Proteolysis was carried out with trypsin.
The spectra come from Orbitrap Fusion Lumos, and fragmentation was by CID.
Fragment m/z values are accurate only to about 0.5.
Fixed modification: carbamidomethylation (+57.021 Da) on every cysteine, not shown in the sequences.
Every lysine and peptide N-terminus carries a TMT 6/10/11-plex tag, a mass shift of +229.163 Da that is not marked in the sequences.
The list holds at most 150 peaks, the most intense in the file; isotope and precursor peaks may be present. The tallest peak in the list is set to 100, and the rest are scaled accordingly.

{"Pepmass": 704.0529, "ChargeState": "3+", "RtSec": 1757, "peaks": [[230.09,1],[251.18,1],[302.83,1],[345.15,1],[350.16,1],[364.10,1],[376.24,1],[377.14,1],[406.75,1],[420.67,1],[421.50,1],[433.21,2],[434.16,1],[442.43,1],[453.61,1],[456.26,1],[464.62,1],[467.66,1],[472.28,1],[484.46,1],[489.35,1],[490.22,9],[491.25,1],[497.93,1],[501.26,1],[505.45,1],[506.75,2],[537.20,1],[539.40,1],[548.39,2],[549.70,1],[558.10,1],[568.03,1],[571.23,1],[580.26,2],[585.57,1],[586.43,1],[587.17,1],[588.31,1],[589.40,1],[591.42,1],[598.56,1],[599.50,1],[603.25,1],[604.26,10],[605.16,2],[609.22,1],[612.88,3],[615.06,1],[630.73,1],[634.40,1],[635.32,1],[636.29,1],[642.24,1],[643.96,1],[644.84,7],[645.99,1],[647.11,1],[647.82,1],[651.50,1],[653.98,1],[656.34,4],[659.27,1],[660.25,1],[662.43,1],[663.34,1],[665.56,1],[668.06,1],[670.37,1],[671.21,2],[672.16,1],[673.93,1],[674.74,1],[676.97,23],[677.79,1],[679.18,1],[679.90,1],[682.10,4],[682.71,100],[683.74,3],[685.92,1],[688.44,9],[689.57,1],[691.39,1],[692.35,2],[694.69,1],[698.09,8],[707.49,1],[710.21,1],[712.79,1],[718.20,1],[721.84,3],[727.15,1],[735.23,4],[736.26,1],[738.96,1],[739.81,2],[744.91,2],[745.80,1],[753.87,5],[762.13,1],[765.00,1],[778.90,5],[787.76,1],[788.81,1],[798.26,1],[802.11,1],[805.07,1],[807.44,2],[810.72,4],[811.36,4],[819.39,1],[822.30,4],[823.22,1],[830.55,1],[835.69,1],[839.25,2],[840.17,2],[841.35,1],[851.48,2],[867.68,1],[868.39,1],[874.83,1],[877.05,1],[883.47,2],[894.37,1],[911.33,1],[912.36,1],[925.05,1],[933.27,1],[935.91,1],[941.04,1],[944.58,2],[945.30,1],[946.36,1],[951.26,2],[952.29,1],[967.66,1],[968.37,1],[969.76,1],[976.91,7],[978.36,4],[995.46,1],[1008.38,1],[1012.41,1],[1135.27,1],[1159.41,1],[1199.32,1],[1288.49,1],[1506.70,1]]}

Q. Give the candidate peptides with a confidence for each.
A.
* DRLLLATM(ox)ESMNGGK (almost certain, 99%)

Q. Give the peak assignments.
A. y2 433.21, y2 isotope 434.16, y3 490.22, y3 isotope 491.25, y4 604.26, y4 isotope 605.16, b9²⁺ 644.84, b10²⁺ 688.44, y11²⁺ 692.35, precursor-H2O³⁺ 698.09, y5 735.23, y5 isotope 736.26, b11-H2O²⁺ 744.91, b11²⁺ 753.87, b12²⁺ 810.72, y6 822.30, y6 isotope 823.22

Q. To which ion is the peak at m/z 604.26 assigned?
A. The m/z 604.26 peak is y4, meaning the last 4 residues (NGGK), charge 1+.

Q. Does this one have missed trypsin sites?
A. 1 (after R2).